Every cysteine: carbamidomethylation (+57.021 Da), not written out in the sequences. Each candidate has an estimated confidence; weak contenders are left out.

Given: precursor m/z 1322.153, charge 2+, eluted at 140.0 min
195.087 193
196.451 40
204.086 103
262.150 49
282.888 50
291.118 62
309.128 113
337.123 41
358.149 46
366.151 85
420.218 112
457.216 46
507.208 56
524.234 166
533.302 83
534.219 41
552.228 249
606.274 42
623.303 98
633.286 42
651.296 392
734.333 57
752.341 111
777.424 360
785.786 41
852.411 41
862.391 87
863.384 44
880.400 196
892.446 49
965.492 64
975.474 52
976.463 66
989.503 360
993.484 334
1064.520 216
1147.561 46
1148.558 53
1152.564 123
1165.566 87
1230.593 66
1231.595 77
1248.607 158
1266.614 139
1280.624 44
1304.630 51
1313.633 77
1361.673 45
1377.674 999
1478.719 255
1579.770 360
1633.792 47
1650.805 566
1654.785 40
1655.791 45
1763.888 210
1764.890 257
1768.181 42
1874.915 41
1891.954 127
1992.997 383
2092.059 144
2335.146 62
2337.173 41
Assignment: GHNGWVTQIATTPQYPDMILSASR
Assignment confidence: 99%
PTMs: none
Formula: C116H179N33O36S
Calculated monoisotopic mass: 2642.2911 Da
Explained intensity: 92%
Backbone bonds with an ion: 19 of 23
Species: Sparus aurata
Order taken from the database: G1-H2, M18-I19, S21-A22, S23-R24
Identified fragments: 195.09 b2, 262.15 y2, 291.12 b3-H2O, 309.13 b3, 358.15 int NGW, 366.15 b4, 420.22 y4, 457.22 int NGWV, 524.23 a5, 533.30 y5, 534.22 b5-H2O, 552.23 b5, 623.30 a6, 633.29 b6-H2O, 651.30 b6, 734.33 b7-H2O, 752.34 b7, 777.42 y7, 852.41 a8, 862.39 b8-H2O, 880.40 b8, 892.45 y8, 965.49 a9, 975.47 b9-H2O, 976.46 b9-NH3, 989.50 y9, 993.48 b9, 1064.52 b10, 1147.56 b11-H2O, 1148.56 b11-H2O iso1, 1152.56 y10, 1165.57 b11, 1248.61 b12-H2O, 1266.61 b12, 1280.62 y11, 1313.63 parent-NH3++, 1377.67 y12, 1478.72 y13, 1579.77 y14, 1633.79 y15-NH3, 1650.81 y15, 1654.79 b15, 1655.79 b15 iso1, 1763.89 y16, 1764.89 y16 iso1, 1874.92 y17-NH3, 1891.95 y17, 1993.00 y18, 2092.06 y19, 2335.15 y21

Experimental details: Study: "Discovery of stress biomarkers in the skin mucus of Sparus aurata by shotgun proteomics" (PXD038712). The sample was prepared from Sparus aurata. Experimental condition: material: skin mucus; treatment: hypoxia. For digestion, trypsin was used. The mass spectrometer used for acquisition was Q Exactive.